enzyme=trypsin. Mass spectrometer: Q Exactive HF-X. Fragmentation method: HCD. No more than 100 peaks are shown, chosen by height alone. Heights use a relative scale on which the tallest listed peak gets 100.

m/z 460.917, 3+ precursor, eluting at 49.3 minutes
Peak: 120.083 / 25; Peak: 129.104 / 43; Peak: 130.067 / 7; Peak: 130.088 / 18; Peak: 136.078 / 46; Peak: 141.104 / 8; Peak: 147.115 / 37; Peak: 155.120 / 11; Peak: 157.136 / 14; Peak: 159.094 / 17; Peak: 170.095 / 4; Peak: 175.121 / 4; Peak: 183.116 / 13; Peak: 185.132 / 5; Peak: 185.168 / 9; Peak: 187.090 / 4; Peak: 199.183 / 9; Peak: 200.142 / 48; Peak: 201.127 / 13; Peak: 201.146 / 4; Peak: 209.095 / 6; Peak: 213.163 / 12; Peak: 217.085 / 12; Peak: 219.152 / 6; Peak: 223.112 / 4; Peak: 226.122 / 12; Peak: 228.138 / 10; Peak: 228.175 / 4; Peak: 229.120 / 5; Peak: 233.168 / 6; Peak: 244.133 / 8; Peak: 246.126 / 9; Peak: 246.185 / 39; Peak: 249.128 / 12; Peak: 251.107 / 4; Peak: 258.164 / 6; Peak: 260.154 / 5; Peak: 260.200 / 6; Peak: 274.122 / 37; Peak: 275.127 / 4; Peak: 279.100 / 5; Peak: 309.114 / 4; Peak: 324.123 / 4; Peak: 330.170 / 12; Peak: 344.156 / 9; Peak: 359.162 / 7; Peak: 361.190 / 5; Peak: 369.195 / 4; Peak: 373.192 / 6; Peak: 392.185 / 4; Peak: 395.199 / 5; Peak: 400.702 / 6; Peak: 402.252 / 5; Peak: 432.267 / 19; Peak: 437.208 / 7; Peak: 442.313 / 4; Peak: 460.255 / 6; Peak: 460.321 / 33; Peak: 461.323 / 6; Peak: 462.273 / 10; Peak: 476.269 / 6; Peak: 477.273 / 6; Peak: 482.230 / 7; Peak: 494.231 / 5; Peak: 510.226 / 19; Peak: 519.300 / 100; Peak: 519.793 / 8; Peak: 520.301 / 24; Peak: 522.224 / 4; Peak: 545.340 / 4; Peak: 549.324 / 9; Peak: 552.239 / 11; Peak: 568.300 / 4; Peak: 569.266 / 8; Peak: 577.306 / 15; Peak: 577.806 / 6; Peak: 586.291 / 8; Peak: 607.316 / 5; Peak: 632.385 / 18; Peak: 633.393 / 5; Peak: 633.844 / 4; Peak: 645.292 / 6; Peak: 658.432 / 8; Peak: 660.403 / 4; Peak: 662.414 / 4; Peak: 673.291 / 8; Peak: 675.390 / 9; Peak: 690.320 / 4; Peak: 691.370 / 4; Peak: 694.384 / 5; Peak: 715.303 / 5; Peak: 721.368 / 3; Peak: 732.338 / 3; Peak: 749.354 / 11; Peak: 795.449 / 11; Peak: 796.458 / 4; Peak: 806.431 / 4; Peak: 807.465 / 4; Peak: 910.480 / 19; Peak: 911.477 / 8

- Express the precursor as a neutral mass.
  Subtract 1.00728 from the m/z and multiply the result by 3: 1379.729 Da.

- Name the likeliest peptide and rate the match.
  NLDKDYLSWVK [99%]

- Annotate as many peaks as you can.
  147.115,y1
246.185,y2
432.267,y3
519.300,y4
260.154,y4²⁺
632.385,y5
795.449,y6
910.480,y7
519.793,y8²⁺
577.306,y9²⁺
633.844,y10²⁺
228.138,b2
586.291,b5
749.354,b6
129.104,y1-H2O
130.088,y1-NH3
228.175,y2-H2O
568.300,y9-H2O²⁺
569.266,b5-NH3
200.142,a2
183.116,int LS-H2O
201.127,int LS
229.120,int LD
244.133,int DK
246.126,int SW-CO
251.107,int DY-CO
274.122,int SW
279.100,int DY
359.162,int DKD
373.192,int SWV
392.185,int DYL
522.224,int DKDY
136.078,imm. Y
159.094,imm. W
201.146,a2 13C
275.127,int SW 13C
520.301,y4 13C
577.806,y9²⁺ 13C
633.393,y5 13C
796.458,y6 13C
911.477,y7 13C

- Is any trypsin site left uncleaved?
  1 (after K4).